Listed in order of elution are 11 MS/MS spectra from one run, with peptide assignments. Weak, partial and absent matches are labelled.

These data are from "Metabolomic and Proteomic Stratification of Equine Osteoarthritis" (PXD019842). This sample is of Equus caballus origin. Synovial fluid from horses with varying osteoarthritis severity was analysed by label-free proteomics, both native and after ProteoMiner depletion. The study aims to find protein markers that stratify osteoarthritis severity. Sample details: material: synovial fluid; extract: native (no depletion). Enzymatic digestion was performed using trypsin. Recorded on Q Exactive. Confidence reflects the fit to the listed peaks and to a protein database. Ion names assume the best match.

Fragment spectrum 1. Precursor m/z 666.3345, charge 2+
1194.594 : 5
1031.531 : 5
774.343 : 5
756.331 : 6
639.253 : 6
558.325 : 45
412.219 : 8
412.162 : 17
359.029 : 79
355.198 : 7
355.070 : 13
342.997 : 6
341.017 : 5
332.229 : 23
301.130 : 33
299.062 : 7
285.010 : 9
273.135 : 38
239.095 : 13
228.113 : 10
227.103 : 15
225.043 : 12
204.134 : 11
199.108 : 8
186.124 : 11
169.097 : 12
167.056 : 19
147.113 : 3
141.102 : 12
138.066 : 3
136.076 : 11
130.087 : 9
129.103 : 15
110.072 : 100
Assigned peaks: 147.113: y1, 332.229: y2, 558.325: y4, 1031.531: y9, 1194.594: y10, 301.130: b2, 774.343: b7, 129.103: y1-H2O, 130.087: y1-NH3, 412.162: b3-H2O, 756.331: b7-H2O, 273.135: a2, 199.108: int. PE-CO, 227.103: int. PE, 412.219: int. PEK[+57.0215], 110.072: imm. H, 136.076: imm. Y
Putative peptide: HYEGSTVPEK[+57.0215]K
Conf.: moderate, 70%
Next best: another sequence or form - very weak, 30%
Neutral mass: 1330.654 Da

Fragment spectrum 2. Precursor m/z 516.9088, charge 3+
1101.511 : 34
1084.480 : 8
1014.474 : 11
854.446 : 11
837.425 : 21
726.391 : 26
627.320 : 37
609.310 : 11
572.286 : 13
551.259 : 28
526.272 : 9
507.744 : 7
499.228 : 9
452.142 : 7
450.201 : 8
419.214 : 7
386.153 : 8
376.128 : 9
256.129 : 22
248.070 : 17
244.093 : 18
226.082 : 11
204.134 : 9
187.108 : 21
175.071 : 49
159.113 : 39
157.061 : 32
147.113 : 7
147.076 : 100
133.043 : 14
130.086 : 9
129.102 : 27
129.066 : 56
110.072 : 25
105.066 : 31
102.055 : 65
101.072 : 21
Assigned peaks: 147.113: y1, 204.134: y2, 526.272: y4, 627.320: y5, 726.391: y6, 854.446: y7, 1014.474: y8, 507.744: y8++, 1101.511: y9, 551.259: y9++, 175.071: b2, 129.102: y1-H2O, 130.086: y1-NH3, 187.108: y2-NH3, 609.310: y5-H2O, 837.425: y7-NH3, 419.214: y7-NH3++, 499.228: y8-NH3++, 1084.480: y9-NH3, 157.061: b2-H2O, 244.093: b3-H2O, 147.076: a2, 248.070: int. SC[+57.0215], 376.128: int. SC[+57.0215]Q, 101.072: imm. Q, 110.072: imm. H, 133.043: imm. C(cam)
Putative peptide: SSSSVSC[+57.0215]QVTH[+57.0215]QGK
Conf.: moderate, 75%
Next best: another sequence or form - very weak, 25%
Neutral mass: 1547.705 Da

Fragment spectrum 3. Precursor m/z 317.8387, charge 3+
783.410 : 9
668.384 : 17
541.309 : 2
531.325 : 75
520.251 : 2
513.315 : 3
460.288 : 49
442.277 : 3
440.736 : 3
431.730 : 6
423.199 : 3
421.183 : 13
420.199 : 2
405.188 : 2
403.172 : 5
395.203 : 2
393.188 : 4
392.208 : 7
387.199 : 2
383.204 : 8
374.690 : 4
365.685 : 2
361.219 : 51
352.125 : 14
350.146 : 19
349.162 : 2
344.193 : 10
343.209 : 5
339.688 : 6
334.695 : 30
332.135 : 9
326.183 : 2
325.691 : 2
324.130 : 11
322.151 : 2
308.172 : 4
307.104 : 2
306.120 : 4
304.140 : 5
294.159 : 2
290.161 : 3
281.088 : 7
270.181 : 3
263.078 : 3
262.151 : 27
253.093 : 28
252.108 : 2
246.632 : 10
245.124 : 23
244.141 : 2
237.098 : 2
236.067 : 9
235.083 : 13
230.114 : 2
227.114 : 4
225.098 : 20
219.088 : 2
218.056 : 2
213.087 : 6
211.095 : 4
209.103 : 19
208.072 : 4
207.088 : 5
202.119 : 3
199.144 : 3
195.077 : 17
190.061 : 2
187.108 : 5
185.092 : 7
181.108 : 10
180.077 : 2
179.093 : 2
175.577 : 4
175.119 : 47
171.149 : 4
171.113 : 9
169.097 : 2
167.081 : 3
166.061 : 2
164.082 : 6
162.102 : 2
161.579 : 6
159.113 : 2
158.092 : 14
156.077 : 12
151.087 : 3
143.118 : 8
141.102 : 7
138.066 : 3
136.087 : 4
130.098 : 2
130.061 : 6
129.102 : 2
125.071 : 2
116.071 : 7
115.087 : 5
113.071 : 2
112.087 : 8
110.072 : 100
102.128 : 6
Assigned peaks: 175.119: y1, 262.151: y2, 361.219: y3, 460.288: y4, 531.325: y5, 668.384: y6, 334.695: y6++, 783.410: y7, 392.208: y7++, 440.736: y8++, 294.159: y8+++, 169.097: b2, 421.183: b4, 211.095: b4++, 158.092: y1-NH3, 244.141: y2-H2O, 245.124: y2-NH3, 343.209: y3-H2O, 344.193: y3-NH3, 442.277: y4-H2O, 513.315: y5-H2O, 325.691: y6-H2O++, 326.183: y6-NH3++, 383.204: y7-H2O++, 431.730: y8-H2O++, 151.087: b2-H2O, 403.172: b4-H2O, 141.102: a2, 393.188: a4, 143.118: int. AV-CO, 159.113: int. VS-CO, 171.113: int. AV, 171.149: int. VV-CO, 181.108: int. HA-CO, 185.092: int. PN[+0.9840]-CO, 187.108: int. VS, 199.144: int. VV, 209.103: int. HA, 213.087: int. PN[+0.9840], 225.098: int. N[+0.9840]H-CO, 253.093: int. N[+0.9840]H, 270.181: int. AVV, 308.172: int. HAV, 324.130: int. N[+0.9840]HA, 350.146: int. PN[+0.9840]H, 423.199: int. N[+0.9840]HAV, 520.251: int. PN[+0.9840]HAV, 110.072: imm. H, 112.087: imm. R-NH3
Putative peptide: APN[+0.9840]HAVVSR
Conf.: very strong, 99%
Next best: -
Modified residues: deamidation on N3
Neutral mass: 950.494 Da
Order not shown by the fragments: none

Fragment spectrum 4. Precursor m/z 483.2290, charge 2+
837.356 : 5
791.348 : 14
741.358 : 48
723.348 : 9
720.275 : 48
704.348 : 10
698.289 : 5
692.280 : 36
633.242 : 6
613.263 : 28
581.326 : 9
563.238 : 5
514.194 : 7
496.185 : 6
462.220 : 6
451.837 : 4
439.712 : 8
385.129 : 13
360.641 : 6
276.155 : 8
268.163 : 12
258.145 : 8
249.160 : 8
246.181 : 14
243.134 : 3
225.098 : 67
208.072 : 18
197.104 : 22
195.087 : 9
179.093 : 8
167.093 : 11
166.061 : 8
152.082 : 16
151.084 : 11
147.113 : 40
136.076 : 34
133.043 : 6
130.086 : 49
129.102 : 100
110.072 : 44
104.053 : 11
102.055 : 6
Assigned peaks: 147.113: y1, 246.181: y2, 581.326: y5, 741.358: y6, 439.712: y7++, 225.098: b2, 385.129: b3, 720.275: b6, 360.641: b6++, 129.102: y1-H2O, 130.086: y1-NH3, 723.348: y6-H2O, 197.104: a2, 692.280: a6, 496.185: int. C[+57.0215]IAE[+21.9819], 110.072: imm. H, 133.043: imm. C(cam)
Putative peptide: SHC[+57.0215]IAEVK + a sodium ion in place of a proton (+21.982 Da) (site open)
Conf.: strong, 90%
Next best: -
Neutral mass: 964.443 Da

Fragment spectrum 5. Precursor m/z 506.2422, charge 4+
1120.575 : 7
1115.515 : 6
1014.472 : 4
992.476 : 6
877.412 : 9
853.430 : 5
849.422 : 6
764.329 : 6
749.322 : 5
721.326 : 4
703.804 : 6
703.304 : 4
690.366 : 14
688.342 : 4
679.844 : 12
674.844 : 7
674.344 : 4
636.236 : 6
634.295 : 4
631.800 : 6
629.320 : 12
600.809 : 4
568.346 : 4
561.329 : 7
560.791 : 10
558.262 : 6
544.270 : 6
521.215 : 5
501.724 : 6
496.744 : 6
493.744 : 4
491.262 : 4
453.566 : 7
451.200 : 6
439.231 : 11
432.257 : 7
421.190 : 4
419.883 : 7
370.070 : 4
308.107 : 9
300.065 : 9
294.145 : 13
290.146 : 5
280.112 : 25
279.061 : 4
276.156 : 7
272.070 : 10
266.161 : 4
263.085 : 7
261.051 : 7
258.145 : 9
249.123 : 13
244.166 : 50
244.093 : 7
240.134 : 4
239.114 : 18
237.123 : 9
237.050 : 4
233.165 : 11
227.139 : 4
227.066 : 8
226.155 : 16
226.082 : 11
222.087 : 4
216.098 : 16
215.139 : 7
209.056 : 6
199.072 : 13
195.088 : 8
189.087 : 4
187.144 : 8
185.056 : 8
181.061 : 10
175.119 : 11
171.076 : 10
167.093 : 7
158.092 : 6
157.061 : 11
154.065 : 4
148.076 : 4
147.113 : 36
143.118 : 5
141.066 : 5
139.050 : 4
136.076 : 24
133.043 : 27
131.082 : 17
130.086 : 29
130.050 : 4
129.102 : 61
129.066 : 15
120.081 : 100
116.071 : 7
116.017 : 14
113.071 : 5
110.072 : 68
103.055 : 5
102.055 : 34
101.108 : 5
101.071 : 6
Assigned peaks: 147.113: y1, 244.166: y2, 568.346: y5, 439.231: y7++, 992.476: y8, 496.744: y8++, 1120.575: y9, 560.791: y9++, 629.320: y10++, 419.883: y10+++, 679.844: y11++, 453.566: y11+++, 491.262: y12+++, 244.093: b2, 129.102: y1-H2O, 130.086: y1-NH3, 226.155: y2-H2O, 227.139: y2-NH3, 226.082: b2-H2O, 227.066: b2-NH3, 216.098: a2, 421.190: int. C[+57.0215]FL, 101.108: imm. K, 102.055: imm. E, 110.072: imm. H, 120.081: imm. F, 133.043: imm. C(cam)
Putative peptide: NEC[+57.0215]FLTHKDDH[+57.0215]PNLPK
Conf.: weak, 60%
Next best: NEC[+57.0215]FLTHKDD[+57.0215]HPNLPK - very weak, 15%; another sequence or form - very weak, 25%
Too few site-determining ions to place the modification firmly.
Neutral mass: 2020.940 Da

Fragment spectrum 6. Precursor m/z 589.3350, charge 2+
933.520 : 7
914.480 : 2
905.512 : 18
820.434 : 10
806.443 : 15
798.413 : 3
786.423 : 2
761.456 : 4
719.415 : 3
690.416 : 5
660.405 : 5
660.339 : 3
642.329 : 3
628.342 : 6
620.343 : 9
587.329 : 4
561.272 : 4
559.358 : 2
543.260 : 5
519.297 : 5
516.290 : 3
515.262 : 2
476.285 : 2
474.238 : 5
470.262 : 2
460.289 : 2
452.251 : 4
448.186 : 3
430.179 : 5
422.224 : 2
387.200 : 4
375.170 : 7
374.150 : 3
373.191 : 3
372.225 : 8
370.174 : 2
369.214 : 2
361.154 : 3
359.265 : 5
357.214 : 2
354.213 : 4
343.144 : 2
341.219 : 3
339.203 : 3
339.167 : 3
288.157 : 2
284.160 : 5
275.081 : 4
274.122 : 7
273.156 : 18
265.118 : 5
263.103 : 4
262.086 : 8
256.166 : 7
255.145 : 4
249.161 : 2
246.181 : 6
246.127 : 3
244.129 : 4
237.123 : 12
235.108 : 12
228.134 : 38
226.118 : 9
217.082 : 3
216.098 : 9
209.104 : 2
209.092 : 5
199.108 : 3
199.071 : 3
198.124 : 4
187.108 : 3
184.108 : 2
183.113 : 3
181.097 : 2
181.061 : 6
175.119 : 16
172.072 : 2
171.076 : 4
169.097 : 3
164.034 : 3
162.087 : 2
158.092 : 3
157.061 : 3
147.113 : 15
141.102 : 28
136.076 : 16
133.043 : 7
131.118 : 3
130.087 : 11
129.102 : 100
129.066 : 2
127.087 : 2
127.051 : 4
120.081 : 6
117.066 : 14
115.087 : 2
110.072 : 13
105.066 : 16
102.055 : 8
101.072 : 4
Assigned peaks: 147.113: y1, 246.181: y2, 359.265: y3, 519.297: y4, 620.343: y5, 719.415: y6, 806.443: y7, 905.512: y8, 273.156: b2, 372.225: b3, 129.102: y1-H2O, 130.087: y1-NH3, 255.145: b2-H2O, 354.213: b3-H2O, 914.480: b8-H2O, 117.066: a1, 288.157: int. SVT, 343.144: int. VTC[+57.0215]-H2O, 361.154: int. VTC[+57.0215], 373.191: int. C[+57.0215]LV, 375.170: int. TC[+57.0215]L, 448.186: int. SVTC[+57.0215], 474.238: int. VTC[+57.0215]L, 133.043: imm. C(cam)
Putative peptide: [+57.0215]-SKVSVTC[+57.0215]LVK
Conf.: weak, 50%
Next best: SK[+57.0215]VSVTC[+57.0215]LVK - very weak, 20%; another sequence or form - very weak, 30%
Too few site-determining ions to place the modification firmly.
Neutral mass: 1176.655 Da

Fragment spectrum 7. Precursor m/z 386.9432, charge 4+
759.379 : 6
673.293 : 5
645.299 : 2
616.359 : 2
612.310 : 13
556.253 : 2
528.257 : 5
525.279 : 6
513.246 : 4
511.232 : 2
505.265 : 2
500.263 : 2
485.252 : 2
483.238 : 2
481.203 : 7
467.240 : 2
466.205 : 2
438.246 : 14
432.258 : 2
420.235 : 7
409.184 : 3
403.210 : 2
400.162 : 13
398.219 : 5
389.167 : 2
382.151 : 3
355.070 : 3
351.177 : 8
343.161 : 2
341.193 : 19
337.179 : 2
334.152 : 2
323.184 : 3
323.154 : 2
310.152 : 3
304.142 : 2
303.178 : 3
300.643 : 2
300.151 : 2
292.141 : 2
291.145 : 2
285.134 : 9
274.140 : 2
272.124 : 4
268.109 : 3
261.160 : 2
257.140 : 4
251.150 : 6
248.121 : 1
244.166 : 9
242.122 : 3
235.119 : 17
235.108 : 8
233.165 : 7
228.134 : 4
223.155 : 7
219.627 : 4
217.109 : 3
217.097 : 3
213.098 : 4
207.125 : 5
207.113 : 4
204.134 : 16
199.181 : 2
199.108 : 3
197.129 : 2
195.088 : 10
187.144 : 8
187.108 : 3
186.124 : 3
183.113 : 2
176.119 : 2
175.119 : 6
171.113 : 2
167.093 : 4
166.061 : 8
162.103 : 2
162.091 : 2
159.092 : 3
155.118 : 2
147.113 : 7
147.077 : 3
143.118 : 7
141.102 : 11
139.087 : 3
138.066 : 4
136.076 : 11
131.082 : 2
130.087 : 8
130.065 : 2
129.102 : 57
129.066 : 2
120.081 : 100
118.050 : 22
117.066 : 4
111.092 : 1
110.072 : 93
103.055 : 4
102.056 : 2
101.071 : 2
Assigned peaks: 147.113: y1, 204.134: y2, 341.193: y3, 438.246: y4, 219.627: y4++, 525.279: y5, 612.310: y6, 759.379: y7, 505.265: y9++, 337.179: y9+++, 274.140: b2, 389.167: b3, 195.088: b3++, 673.293: b5, 129.102: y1-H2O, 130.087: y1-NH3, 186.124: y2-H2O, 187.108: y2-NH3, 323.184: y3-H2O, 420.235: y4-H2O, 645.299: a5, 207.113: int. FS-CO, 207.125: int. PH-CO, 217.097: int. FS-H2O, 223.155: int. HL-CO, 233.165: int. LF-CO, 235.108: int. FS, 235.119: int. PH, 251.150: int. HL, 257.140: int. FH-CO, 261.160: int. LF, 272.124: int. SSP, 285.134: int. FH, 292.141: int. PHG, 398.219: int. FHL, 400.162: int. DFH, 409.184: int. SSPH, 485.252: int. HLFS, 513.246: int. DFHL, 110.072: imm. H, 120.081: imm. F
Putative peptide: SK[+58.0055]DFHLFSSPHGK
Conf.: moderate, 70%
Next best: another sequence or form - very weak, 30%
Neutral mass: 1543.744 Da

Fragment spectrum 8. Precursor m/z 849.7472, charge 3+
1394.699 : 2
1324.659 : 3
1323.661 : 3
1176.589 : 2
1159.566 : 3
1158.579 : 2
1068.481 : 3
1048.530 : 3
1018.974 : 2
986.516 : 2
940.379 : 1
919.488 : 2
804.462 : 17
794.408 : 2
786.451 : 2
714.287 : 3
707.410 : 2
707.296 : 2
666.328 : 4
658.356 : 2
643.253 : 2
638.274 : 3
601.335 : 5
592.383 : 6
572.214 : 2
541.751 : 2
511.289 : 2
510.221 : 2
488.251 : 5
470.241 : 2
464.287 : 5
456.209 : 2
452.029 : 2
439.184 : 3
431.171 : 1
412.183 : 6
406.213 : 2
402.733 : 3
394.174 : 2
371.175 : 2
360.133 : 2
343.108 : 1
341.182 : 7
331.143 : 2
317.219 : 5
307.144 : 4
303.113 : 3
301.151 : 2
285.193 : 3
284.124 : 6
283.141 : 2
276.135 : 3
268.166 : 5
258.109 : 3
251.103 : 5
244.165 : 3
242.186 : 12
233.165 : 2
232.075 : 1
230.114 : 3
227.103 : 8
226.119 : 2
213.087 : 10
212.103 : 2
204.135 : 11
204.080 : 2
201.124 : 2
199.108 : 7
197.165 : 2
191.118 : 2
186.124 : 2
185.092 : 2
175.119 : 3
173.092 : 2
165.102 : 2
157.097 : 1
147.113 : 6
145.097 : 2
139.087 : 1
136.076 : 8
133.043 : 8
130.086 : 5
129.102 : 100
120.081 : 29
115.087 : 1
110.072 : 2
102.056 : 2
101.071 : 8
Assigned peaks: 147.113: y1, 204.135: y2, 317.219: y3, 464.287: y4, 592.383: y5, 707.410: y6, 804.462: y7, 402.733: y7++, 919.488: y8, 1048.530: y9, 1176.589: y10, 1323.661: y11, 1394.699: y12, 1018.974: y18++, 157.097: b1, 285.193: b2, 511.289: b4, 794.408: b7, 541.751: b9++, 130.086: y1-NH3, 186.124: y2-H2O, 786.451: y7-H2O, 1158.579: y10-H2O, 1159.566: y10-NH3, 268.166: b2-NH3, 129.102: a1, 185.092: int. PD-CO, 199.108: int. PE-CO, 204.080: int. C[+57.0215]A-CO, 213.087: int. PD, 227.103: int. PE, 230.114: int. QE-CO, 232.075: int. C[+57.0215]A, 258.109: int. QE, 276.135: int. FQ, 284.124: int. PDA, 303.113: int. C[+57.0215]AA, 341.182: int. PDK, 360.133: int. AQC[+57.0215], 412.183: int. PDAQ, 431.171: int. AQC[+57.0215]A, 439.184: int. PEPD, 456.209: int. DPDK, 488.251: int. PDKF, 510.221: int. PEPDA, 572.214: int. PDAQC[+57.0215], 601.335: int. PDKFL, 638.274: int. PEPDAQ, 643.253: int. PDAQC[+57.0215]A, 658.356: int. PDKFLG, 101.071: imm. Q, 102.056: imm. E, 120.081: imm. F, 133.043: imm. C(cam), 1324.659: y11 M+1
Putative peptide: [+43.0058]-LKPEPDAQC[+57.0215]AAFQEDPDKFLGK
Conf.: strong, 90%
Next best: -
Modified residues: carbamylation on the N-terminus and carbamidomethylation on C9
Neutral mass: 2546.220 Da
Order not shown by the fragments: P3-E4, P5-A7, Q8-C9

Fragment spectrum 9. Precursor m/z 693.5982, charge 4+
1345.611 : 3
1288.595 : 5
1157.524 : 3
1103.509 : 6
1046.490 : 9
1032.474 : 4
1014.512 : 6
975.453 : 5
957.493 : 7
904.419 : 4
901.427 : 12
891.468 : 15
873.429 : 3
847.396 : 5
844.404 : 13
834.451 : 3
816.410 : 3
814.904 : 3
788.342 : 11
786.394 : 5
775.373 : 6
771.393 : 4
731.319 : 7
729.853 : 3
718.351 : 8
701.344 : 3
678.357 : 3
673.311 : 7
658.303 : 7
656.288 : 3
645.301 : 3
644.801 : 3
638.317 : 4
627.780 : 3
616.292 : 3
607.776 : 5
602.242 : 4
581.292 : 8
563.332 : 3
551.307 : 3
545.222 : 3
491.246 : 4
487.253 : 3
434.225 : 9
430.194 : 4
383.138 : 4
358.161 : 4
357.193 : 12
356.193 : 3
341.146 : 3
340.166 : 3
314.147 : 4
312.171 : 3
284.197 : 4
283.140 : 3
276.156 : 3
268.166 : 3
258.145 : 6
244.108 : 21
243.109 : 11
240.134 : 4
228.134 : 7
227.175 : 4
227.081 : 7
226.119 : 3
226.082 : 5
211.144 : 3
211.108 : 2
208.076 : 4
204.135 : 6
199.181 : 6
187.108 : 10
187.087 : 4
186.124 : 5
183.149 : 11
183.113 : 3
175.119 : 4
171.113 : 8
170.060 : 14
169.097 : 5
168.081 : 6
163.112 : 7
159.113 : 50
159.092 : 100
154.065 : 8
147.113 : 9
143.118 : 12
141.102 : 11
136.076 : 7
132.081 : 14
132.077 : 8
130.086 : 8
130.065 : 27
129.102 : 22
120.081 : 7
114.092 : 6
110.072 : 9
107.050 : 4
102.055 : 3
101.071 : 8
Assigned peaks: no ion series assigned
Putative peptide: not identified
Neutral mass: 2770.364 Da

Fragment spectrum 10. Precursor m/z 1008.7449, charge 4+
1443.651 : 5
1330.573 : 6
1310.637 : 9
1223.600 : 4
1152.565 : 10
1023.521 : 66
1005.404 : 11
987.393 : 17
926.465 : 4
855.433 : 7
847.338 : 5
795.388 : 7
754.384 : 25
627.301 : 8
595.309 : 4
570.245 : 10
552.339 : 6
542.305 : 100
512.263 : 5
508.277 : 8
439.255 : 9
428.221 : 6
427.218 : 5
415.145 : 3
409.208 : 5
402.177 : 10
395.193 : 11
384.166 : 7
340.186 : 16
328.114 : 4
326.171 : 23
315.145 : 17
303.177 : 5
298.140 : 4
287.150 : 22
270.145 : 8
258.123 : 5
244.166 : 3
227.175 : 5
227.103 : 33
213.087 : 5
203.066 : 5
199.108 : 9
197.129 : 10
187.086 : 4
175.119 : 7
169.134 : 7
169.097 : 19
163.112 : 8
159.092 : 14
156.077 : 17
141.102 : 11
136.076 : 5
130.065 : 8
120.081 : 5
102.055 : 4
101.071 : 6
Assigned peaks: 175.119: y1, 303.177: y3, 542.305: y6, 754.384: y8, 855.433: y9, 428.221: y9++, 926.465: y10, 1023.521: y11, 512.263: y11++, 1152.565: y12, 1223.600: y13, 1310.637: y14, 315.145: b2, 402.177: b3, 847.338: b7, 1005.404: b9, 1330.573: b12, 1443.651: b13, 384.166: b3-H2O, 570.245: b4-H2O, 987.393: b9-H2O, 101.071: a1, 287.150: a2, 141.102: int. AP-CO, 169.097: int. AP, 169.134: int. PV-CO, 197.129: int. PV, 199.108: int. TP, 203.066: int. DS, 213.087: int. PD, 227.103: int. PE, 227.175: int. LL, 270.145: int. PAT, 298.140: int. APE, 326.171: int. PVE, 340.186: int. PEL, 395.193: int. PAPE, 427.218: int. PELS, 439.255: int. PVEL, 508.277: int. PAPEL, 552.339: int. PVELL, 595.309: int. PAPELS, 627.301: int. PELSAE, 102.055: imm. E, 159.092: imm. W
Putative peptide: [+57.0215]-AWSWSGDSAPVELLLSDETLPAPELSAEPATPDPAAGAR
Conf.: very weak, 35%
Next best: another sequence or form - moderate, 65%
Neutral mass: 4030.950 Da

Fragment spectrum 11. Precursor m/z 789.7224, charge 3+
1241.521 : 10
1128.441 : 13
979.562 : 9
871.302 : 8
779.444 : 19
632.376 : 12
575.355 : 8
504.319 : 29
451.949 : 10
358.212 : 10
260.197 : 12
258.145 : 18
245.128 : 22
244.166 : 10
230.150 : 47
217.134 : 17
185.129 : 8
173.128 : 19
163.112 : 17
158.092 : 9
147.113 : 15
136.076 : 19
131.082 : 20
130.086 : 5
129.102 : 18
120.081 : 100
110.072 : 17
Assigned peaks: 147.113: y1, 260.197: y2, 504.319: y4, 575.355: y5, 632.376: y6, 779.444: y7, 979.562: y9, 258.145: b2, 1128.441: b9, 1241.521: b10, 129.102: y1-H2O, 130.086: y1-NH3, 131.082: a1, 230.150: a2, 217.134: int. PF-CO, 245.128: int. PF, 358.212: int. PFL, 110.072: imm. H, 120.081: imm. F
Putative peptide: [+57.0215]-TVMWDHGDELFSLFGAPFLK
Conf.: moderate, 70%
Next best: another sequence or form - very weak, 30%
Neutral mass: 2366.145 Da